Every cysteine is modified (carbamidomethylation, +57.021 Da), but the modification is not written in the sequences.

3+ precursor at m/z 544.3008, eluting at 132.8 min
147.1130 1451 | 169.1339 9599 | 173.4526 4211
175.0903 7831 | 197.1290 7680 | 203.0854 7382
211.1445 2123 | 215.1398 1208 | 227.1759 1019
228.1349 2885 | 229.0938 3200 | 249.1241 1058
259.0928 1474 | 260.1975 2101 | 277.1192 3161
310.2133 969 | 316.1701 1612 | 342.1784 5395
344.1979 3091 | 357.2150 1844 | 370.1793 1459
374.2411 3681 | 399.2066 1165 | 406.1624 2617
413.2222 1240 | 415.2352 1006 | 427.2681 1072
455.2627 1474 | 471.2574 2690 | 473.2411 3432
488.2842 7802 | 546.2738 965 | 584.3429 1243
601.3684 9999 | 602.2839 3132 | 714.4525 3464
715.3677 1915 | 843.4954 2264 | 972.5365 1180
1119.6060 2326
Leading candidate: AMLPVFEEIINNLK
Estimated confidence: 99%
Modified residues: none | Formula: C75H123N17O21S | Calculated mass: 1629.8800 Da | Intensity explained: 91% | Bond coverage: 12 of 13 | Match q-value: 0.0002 | From protein: Lipid-A-disaccharide synthase (lpxB, D5RAK6) | Residues the ladder does not order: A1-M2
Fragment annotation:
mz,ion
147.1130,y1 +K
260.1975,y2 +L
374.2411,y3 +N
488.2842,y4 +N
601.3684,y5 +I
714.4525,y6 +I
843.4954,y7 +E
972.5365,y8 +E
1119.6060,y9 +F
203.0854,b2 +AM
316.1701,b3 +L
413.2222,b4 +P
357.2150,y3-17
471.2574,y4-17
584.3429,y5-17
175.0903,a2
169.1339,internal PV-28
197.1290,internal PV
211.1445,internal LP
227.1759,internal II
228.1349,internal IN
229.0938,internal NN
249.1241,internal FE-28
259.0928,internal EE
277.1192,internal FE
310.2133,internal LPV
342.1784,internal INN
344.1979,internal PVF
406.1624,internal FEE
455.2627,internal IINN
473.2411,internal PVFE
602.2839,internal PVFEE
715.3677,internal PVFEEI

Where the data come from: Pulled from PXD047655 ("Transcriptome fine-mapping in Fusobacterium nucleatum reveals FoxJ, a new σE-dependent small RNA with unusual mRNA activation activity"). The specimen is from Fusobacterium nucleatum subsp. nucleatum ATCC 23726. Recorded for this sample: strain: ATCC 23726; material: cells; genome: NZ_CP028109.1. Digestion protease: trypsin. Setup: Orbitrap Fusion, HCD.